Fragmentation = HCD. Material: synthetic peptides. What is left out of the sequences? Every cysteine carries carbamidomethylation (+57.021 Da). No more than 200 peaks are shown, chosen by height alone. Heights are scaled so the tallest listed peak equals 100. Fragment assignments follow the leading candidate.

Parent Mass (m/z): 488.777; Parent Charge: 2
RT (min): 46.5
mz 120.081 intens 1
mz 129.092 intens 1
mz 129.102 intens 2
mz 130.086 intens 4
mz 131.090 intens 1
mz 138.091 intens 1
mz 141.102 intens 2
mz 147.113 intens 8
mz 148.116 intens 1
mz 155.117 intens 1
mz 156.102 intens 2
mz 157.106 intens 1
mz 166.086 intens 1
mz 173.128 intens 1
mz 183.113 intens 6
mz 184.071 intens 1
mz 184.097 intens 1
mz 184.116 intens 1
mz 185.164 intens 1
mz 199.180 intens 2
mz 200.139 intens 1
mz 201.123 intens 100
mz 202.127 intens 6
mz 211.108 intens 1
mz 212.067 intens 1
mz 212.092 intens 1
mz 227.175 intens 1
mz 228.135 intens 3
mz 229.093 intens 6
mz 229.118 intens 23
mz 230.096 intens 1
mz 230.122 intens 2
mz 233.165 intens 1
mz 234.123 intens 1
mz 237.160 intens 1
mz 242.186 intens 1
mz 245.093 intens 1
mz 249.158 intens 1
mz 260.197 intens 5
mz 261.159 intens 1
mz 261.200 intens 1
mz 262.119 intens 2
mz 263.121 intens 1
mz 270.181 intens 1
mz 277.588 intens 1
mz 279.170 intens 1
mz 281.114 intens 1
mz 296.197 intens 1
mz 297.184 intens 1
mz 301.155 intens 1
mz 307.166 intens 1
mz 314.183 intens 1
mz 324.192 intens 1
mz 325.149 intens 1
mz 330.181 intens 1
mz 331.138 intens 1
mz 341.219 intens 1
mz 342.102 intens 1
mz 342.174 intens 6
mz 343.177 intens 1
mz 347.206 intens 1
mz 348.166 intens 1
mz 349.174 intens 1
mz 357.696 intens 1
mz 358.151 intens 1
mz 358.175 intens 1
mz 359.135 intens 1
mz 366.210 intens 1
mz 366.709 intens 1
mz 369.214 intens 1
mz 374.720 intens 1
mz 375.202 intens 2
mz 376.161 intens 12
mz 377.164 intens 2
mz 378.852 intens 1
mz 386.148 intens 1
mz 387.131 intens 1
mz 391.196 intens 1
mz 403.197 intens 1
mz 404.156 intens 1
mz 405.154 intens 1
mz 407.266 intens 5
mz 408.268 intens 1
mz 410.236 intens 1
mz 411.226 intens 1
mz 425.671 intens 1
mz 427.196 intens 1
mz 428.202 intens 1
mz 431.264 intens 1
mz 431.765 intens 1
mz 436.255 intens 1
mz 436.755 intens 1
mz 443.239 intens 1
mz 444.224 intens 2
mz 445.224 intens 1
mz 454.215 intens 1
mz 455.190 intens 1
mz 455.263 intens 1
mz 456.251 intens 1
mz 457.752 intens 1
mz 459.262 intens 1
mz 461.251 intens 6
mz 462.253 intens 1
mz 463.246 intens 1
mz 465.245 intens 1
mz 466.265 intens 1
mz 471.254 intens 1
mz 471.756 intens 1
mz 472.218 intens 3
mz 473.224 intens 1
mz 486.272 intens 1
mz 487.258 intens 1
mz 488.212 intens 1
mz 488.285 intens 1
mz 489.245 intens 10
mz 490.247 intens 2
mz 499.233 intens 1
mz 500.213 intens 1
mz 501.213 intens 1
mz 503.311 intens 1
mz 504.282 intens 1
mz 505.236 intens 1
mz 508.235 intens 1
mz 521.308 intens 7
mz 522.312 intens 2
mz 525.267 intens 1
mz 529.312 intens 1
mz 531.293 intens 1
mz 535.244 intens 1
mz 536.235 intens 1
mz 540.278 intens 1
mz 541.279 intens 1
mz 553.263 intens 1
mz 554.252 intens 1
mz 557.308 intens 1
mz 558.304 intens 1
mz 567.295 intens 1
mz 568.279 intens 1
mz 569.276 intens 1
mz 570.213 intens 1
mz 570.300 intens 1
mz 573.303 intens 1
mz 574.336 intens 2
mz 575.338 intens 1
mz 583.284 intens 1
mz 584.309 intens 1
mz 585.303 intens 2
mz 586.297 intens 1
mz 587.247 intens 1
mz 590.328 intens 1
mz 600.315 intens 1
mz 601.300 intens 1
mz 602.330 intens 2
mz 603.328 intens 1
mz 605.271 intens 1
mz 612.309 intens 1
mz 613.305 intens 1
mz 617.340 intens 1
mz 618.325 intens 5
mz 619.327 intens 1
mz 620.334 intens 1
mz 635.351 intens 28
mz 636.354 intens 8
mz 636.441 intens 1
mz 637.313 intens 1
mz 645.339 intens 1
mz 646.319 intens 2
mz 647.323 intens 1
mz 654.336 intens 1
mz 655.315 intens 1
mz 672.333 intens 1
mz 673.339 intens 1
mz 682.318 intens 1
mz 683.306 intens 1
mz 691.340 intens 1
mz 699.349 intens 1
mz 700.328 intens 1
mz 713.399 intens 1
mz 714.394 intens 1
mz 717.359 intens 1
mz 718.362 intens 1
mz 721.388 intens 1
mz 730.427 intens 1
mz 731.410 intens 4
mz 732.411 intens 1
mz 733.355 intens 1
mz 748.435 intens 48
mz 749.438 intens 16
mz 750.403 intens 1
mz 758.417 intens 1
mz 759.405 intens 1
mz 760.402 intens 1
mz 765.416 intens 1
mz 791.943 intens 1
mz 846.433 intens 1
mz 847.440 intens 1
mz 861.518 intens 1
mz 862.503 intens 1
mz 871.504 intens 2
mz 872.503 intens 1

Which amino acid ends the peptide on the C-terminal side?
Lysine, symbol K.

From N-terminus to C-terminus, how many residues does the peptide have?
8 amino acid residues.

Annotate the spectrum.
147.113 y(1) +K, 260.197 y(2) +I, 407.266 y(3) +F, 521.308 y(4) +N, 261.159 y(4)++, 635.351 y(5) +N, 748.435 y(6) +L, 374.720 y(6)++, 861.518 y(7) +L, 431.264 y(7)++, 229.118 b(2) +DL, 717.359 b(6), 129.102 y(1)-H2O, 130.086 y(1)-NH3, 242.186 y(2)-H2O, 504.282 y(4)-NH3, 618.325 y(5)-NH3, 731.410 y(6)-NH3, 366.210 y(6)-NH3++, 211.108 b(2)-H2O, 324.192 b(3)-H2O, 553.263 b(5)-NH3, 699.349 b(6)-H2O, 700.328 b(6)-NH3, 201.123 a(2), 199.180 LL-CO internal, 200.139 LN-CO internal, 227.175 LL internal, 228.135 LN internal, 229.093 NN internal, 234.123 NF-CO internal, 262.119 NF internal, 341.219 LLN internal, 342.174 LNN internal, 375.202 NFI internal, 376.161 NNF internal, 455.263 LLNN internal, 489.245 LNNF internal, 120.081 immonium F, 131.090 y(1)-NH3 13C, 148.116 y(1) 13C, 202.127 a(2) 13C, 230.096 NN internal 13C, 230.122 b(2) 13C, 261.200 y(2) 13C, 263.121 NF internal 13C, 343.177 LNN internal 13C, 366.709 y(6)-NH3++ 13C, 377.164 NNF internal 13C, 408.268 y(3) 13C, 431.765 y(7)++ 13C, 490.247 LNNF internal 13C, 522.312 y(4) 13C, 619.327 y(5)-NH3 13C, 620.334 y(5)-NH3 13C2, 636.354 y(5) 13C, 718.362 b(6) 13C, 732.411 y(6)-NH3 13C, 749.438 y(6) 13C

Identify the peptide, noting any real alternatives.
DLLNNFIK, confident, 99%

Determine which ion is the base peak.
The ion a(2) accounts for m/z 201.123: the first 2 residues (DL), charge 1+, minus CO.

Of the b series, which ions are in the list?
b2 and b6.

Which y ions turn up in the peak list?
y1, y2, y3, y4, y5, y6 and y7.